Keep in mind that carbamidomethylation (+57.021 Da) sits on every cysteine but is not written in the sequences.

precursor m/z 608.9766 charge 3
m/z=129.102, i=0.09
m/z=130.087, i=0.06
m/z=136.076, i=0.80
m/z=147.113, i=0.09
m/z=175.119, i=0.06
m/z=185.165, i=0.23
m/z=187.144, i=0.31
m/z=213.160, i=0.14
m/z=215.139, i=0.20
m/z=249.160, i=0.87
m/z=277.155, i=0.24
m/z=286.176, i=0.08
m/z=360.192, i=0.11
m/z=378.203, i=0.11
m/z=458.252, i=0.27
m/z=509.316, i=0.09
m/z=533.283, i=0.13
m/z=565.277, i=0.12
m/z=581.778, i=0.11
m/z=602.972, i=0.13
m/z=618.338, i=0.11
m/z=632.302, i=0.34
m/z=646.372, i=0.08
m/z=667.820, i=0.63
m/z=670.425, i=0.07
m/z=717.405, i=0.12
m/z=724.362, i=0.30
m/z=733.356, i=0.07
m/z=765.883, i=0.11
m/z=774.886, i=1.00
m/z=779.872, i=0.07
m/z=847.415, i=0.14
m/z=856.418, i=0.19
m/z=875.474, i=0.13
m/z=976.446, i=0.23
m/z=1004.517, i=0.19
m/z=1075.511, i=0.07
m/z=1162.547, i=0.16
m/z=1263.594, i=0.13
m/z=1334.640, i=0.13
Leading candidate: LYTLATSVNEDRWEK (99%)
Elemental formula: C81H125N21O27
Calculated monoisotopic mass: 1823.9054 Da
Precursor mass error: +1.4 ppm
Explained intensity: 80%
Bonds covered: 11 of 14
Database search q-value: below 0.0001
Observed mass: 1823.908 Da
Fragment ions:
147.113: y1
618.338: y4
733.356: y5
976.446: y7
1075.511: y8
1162.547: y9
581.778: y9^2
1263.594: y10
632.302: y10^2
1334.640: y11
667.820: y11^2
724.362: y12^2
774.886: y13^2
856.418: y14^2
277.155: b2
378.203: b3
129.102: y1-18
130.087: y1-17
765.883: y13-18^2
847.415: y14-18^2
360.192: b3-18
249.160: a2
602.972: prec-18^3
187.144: int(TL-28)
215.139: int(TL)
286.176: int(TLA)
136.076: Y immonium

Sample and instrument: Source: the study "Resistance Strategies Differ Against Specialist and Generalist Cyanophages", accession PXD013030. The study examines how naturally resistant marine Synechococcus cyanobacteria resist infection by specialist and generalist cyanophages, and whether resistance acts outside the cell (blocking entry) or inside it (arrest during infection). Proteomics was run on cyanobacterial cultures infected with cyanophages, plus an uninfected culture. For digestion, trypsin was used. Note that the data were acquired on Q Exactive with HCD fragmentation.